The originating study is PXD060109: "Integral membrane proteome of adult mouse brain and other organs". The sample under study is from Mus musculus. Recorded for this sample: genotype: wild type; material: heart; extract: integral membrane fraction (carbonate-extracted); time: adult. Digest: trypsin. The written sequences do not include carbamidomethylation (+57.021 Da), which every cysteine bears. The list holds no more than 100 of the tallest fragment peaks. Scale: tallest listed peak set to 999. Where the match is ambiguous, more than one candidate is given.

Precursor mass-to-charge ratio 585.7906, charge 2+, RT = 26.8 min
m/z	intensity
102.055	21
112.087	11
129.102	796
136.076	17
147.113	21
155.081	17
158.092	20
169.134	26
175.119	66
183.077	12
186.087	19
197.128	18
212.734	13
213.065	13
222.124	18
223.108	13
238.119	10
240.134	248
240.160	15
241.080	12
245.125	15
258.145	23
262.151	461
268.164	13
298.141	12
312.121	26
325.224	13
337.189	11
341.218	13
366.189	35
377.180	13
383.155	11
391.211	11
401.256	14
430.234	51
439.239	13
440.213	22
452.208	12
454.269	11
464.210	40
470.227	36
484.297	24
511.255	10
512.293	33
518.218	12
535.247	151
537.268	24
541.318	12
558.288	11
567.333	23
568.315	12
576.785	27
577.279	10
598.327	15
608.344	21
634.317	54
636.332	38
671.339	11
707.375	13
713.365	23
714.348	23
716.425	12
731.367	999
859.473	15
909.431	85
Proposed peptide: [-17.0265]-QAEKPVASDSR (0.99)
Modified residues: cyclisation to pyroglutamate on the N-terminus
Molecular formula: C48H79N15O19
Precursor error: -0.9 ppm
Intensity explained: 69%
Cleavages seen: 9 of 10
Protein match: Ryanodine receptor 2 (Ryr2, E9Q401)
Protein's organism: Mus musculus
Residues whose order the peaks leave open: Q1-A2
Assigned peaks: imm(E) (102.055); imm(R-NH3) (112.087); a2 (155.081); y1-NH3 (158.092); int(PV-CO) (169.134); y1 (175.119); b2 (183.077); int(PV) (197.128); int(EK-H2O) (240.134); y2-NH3 (245.125); int(EK) (258.145); y2 (262.151); int(PVA) (268.164); b3 (312.121); int(KPV) (325.224); y7^2+ (366.189); y3 (377.180); y8^2+ (430.234); b4 (440.213); int(EKPV) (454.269); y4 (464.210); int(PVASD) (470.227); y5-NH3 (518.218); y5 (535.247); b5 (537.268); precursor-H2O^2+ (576.785); precursor-NH3^2+ (577.279); a6 (608.344); y6 (634.317); b6 (636.332); b7 (707.375); y7-H2O (713.365); y7-NH3 (714.348); y7 (731.367); y8 (859.473); b9 (909.431)